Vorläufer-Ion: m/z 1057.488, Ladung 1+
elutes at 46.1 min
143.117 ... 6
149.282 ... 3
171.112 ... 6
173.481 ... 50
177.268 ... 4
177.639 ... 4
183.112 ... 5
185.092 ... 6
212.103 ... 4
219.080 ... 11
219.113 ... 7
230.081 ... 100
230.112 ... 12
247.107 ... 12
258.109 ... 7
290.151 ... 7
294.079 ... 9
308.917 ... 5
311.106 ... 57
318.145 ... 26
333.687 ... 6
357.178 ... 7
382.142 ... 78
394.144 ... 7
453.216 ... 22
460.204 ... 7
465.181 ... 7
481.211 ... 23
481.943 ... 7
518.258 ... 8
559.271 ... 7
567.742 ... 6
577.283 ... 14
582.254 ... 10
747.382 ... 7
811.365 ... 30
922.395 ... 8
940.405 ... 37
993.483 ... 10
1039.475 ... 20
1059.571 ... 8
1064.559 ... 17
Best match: YM[Oxidation]AVTTQEV
Probability: 99%
Other contenders: none found
PTMs: oxidation on M2
Formula: C45H72N10O17S
Monoisotopic mass: 1056.4798 Da
Share of listed intensity explained: 62%
Bonds covered: 6 of 8
Protein: Non-homologous end-joining factor 1 (NHEJ1, Q9H9Q4)
Residues: 218-226
Measured neutral mass: 1056.481 Da
Stretches of unproven order: Y1-M2, T6-Q7
Ion assignments: y5 577.283, y7 747.382, b2 311.106, b3 382.142, b4 481.211, b5 582.254, b7 811.365, b8 940.405, y3-H2O 357.178, y5-H2O 559.271, b2-CH4SO 247.107, b3-CH4SO 318.145, b5-CH4SO 518.258, b8-H2O 922.395, a4 453.216, precursor-CH4SO 993.483, precursor-H2O 1039.475, int AV-CO 143.117, int AV 171.112, int TQ-H2O 212.103, int M[Oxidation]A 219.080, int TQ 230.112, int QE 258.109, int TTQE 460.204

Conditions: Species of origin: Homo sapiens. The sample: run type: fraction series; strain: SK-N-MC expressing HLA-A*02:01; material: cells; health: Ewing sarcoma; treatment: untreated; extract: HLA class I peptides (bb7.2 immunoprecipitation); fraction: 5. Protease digestion: not performed. Mass spectrometer used: Orbitrap Fusion.